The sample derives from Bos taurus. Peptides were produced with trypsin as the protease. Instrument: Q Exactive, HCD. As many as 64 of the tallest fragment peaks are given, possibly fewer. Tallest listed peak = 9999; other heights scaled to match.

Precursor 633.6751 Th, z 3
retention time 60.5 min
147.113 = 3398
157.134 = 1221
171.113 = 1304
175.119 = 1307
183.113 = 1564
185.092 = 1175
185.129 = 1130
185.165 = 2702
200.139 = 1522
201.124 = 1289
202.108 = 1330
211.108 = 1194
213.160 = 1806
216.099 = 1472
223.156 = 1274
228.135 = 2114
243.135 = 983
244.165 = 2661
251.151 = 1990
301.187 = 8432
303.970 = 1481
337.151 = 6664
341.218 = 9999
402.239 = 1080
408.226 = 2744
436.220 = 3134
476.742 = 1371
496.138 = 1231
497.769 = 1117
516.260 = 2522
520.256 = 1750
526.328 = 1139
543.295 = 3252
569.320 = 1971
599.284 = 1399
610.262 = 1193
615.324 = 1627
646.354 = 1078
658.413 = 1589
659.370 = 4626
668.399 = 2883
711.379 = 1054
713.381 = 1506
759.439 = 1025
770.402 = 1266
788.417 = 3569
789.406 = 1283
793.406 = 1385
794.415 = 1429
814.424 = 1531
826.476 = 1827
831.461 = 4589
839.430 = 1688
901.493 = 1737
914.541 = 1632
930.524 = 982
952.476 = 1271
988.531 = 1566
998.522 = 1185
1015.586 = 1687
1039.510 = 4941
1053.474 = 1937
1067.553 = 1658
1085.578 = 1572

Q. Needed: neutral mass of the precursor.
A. 1898.003 Da, obtained as 3 × (m/z − 1.00728).

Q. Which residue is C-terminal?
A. The residue is lysine (K).

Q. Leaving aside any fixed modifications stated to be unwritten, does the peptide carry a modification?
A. No modification to report.

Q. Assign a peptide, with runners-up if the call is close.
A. GAKVDIETPSLEGTVTGPK
Match probability: 0.99

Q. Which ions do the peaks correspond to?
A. y1 at 147.113; y2 at 244.165; y5++ at 251.151; y3 at 301.187; y4 at 402.239; y11++ at 543.295; y7 at 659.370; b7 at 713.381; y8-H2O at 770.402; y8 at 788.417; b8 at 814.424; y9 at 901.493; y10 at 988.531; b10 at 998.522; y11-H2O at 1067.553; y11 at 1085.578

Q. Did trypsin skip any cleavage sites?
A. 1, on the C-terminal side of K3.

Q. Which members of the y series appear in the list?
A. y1, y2, y3, y4, y5, y7, y8, y9, y10 and y11.

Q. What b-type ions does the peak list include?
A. b7, b8 and b10.

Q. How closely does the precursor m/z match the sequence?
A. The m/z calculates to 633.6738, so the error is +2.0 ppm.